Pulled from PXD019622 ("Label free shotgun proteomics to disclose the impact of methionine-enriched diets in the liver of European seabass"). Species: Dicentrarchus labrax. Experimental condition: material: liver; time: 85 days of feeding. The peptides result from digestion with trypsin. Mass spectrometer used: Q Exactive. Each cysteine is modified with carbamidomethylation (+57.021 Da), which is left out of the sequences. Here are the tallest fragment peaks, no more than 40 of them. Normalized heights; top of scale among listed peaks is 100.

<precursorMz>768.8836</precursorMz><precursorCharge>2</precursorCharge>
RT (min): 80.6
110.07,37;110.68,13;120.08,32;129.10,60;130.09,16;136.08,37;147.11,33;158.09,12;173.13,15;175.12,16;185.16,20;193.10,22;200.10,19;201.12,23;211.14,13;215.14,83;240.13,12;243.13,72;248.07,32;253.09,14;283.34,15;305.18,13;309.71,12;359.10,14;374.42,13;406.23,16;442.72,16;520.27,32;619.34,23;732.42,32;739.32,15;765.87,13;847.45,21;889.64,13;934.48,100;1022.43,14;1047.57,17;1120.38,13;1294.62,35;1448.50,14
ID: IESCLSDLVNTSAK
Match confidence: confident, 99%
Competing matches: n/a
Formula: C63H109N17O25S
Theoretical neutral mass: 1535.7501 Da
Error: +1.6 ppm
Explained intensity: 59%
Cleavages seen: 10 of 13
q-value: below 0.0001
Protein's organism: Dicentrarchus labrax
Neutral mass: 1535.753 Da
Stretches of unproven order: I1-E2, S3-C4, S12-A13
Ion assignments: 129.10 (y1-H2O), 130.09 (y1-NH3), 147.11 (y1), 201.12 (y2-NH3), 215.14 (a2), 243.13 (b2), 248.07 (internal SC), 305.18 (y3), 406.23 (y4), 520.27 (y5), 619.34 (y6), 732.42 (y7), 847.45 (y8), 934.48 (y9), 1047.57 (y10), 1294.62 (y12)